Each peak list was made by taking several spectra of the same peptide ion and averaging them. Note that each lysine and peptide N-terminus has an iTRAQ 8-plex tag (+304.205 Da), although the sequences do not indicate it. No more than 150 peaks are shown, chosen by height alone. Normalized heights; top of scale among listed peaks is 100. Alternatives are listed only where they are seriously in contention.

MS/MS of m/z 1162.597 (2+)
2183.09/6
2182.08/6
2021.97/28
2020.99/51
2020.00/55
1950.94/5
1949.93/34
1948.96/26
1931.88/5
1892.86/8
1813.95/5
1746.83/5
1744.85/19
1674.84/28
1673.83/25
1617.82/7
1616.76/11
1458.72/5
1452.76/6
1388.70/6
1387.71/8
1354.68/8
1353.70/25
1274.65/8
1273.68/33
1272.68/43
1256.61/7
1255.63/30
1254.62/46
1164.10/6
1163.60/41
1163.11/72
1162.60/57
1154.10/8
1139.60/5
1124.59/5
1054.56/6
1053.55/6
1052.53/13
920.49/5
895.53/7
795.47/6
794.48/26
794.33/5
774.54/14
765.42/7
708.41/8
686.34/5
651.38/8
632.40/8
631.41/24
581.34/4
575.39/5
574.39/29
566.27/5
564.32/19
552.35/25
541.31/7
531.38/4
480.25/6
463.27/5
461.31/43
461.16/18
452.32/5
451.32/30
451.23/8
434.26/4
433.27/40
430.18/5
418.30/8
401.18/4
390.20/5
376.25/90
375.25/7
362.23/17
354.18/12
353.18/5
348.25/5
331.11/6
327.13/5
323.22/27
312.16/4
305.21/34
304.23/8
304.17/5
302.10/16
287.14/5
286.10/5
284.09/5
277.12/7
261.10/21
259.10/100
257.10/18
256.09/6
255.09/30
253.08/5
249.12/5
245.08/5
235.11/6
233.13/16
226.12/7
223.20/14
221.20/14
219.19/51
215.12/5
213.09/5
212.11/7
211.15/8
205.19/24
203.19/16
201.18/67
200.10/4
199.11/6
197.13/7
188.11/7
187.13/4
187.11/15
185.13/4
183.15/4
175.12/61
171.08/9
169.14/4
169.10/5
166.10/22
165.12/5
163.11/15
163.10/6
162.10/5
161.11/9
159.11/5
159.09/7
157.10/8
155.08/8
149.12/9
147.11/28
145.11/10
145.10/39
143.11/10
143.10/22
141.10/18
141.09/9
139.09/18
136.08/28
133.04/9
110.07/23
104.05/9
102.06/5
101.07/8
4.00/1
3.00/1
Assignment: AGFAGGTADAFTLFELFER (prob. 99%)
PTMs: only the fixed ones | Elemental formula: C101[13C]7H158N25[15N]O31 | Matched intensity: 35% | Protein match: ATP-dependent protease subunit HslV (hslV, P0A7B8) | Species: Escherichia coli | Order not fixed by the main ion series: A10-F11, T12-E15
Annotated peaks: y1+ 175.12, y2+ 304.17, y3+ 451.23, y4+ 564.32, y8+ 1054.56, y10+ 1272.68, y11+ 1387.71, y12+ 1458.72, y15+ 1673.83, y16+ 1744.85, y18+ 1948.96, b1+ 376.25, b2+ 433.27, b4+ 651.38, b5+ 708.41, b6+ 765.42, b9+ 1052.53, y2-NH3+ 287.14, y18-NH3+ 1931.88, b12-H2O+ 1353.70, a1+ 348.25, a3+ 552.35, precursor-NH3++ 1154.10, precursor++ 1162.60, internal LFE 390.20, immonium E 102.06, cleaved tag 305.21, b2+ 13C 434.26, precursor++ 13C 1163.11, precursor++ 13C2 1163.60, precursor++ 13C3 1164.10, y10+ 13C 1273.68, b12-H2O+ 13C 1354.68, y11+ 13C 1388.70, y15+ 13C 1674.84, y18+ 13C 1949.93, y18+ 13C2 1950.94

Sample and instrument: The sample material stems from Escherichia coli. Fragmented by HCD.